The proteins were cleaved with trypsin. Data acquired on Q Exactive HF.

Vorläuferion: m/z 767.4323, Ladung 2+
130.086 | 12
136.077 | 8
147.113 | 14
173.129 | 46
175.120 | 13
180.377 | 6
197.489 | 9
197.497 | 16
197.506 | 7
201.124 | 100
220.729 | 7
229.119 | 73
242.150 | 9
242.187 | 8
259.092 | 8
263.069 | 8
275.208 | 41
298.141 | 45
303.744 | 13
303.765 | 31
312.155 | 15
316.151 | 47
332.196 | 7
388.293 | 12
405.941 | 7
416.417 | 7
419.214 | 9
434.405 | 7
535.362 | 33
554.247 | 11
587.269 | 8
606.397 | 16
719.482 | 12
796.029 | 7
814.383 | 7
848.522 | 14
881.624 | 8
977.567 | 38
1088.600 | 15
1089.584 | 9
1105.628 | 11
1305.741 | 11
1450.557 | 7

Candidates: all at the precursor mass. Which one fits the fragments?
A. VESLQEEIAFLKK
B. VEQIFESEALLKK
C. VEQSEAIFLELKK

It is A, VESLQEEIAFLKK.

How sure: very high, 99%
Fragment annotation:
- 147.113: y1
- 275.208: y2
- 388.293: y3
- 535.362: y4
- 606.397: y5
- 719.482: y6
- 848.522: y7
- 977.567: y8
- 1105.628: y9
- 1305.741: y11
- 229.119: b2
- 316.151: b3
- 130.086: y1-NH3
- 1088.600: y9-NH3
- 298.141: b3-H2O
- 201.124: a2
- 242.150: LQ internal
- 242.187: LK internal
- 259.092: EE internal
- 332.196: IAF internal